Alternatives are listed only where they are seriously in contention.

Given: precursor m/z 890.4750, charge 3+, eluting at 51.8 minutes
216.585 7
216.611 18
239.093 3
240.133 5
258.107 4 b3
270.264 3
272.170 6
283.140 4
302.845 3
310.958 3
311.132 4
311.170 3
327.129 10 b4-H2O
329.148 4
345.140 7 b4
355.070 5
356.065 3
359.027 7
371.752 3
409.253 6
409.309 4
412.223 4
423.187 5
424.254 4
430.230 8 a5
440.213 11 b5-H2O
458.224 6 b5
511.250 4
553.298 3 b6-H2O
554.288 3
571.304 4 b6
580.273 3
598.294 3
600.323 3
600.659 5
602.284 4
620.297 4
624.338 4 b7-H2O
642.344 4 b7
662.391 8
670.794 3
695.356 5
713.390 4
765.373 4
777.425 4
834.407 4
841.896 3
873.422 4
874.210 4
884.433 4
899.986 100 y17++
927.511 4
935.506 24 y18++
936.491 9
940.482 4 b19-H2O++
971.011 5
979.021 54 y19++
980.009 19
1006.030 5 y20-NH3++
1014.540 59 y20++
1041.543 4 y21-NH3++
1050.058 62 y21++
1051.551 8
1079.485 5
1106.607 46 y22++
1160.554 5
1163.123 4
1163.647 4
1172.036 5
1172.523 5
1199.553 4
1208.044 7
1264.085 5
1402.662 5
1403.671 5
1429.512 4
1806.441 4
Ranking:
1) GAESILAASAPPQHQERPGAVAIGSVR, 90%
Modified residues: none
Chemical formula: C114H189N37O37
Matched intensity: 60%
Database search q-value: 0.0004
Protein's organism: Mus musculus
Measured neutral mass: 2668.403 Da
Order not fixed by the main ion series: G1-E3, P11-R27

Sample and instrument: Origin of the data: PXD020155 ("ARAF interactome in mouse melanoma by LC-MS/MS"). The origin of the sample is Mus musculus. Sample details: strain: NRAS-mutated mouse melanoma cells; material: cultured melanoma cells; medium: HAM F-12 with 10% fetal bovine serum; extract: anti-ARAF immunoprecipitation, on-bead tryptic digest. Proteins were proteolysed with trypsin. Which instrument and fragmentation? Q Exactive HF-X and HCD.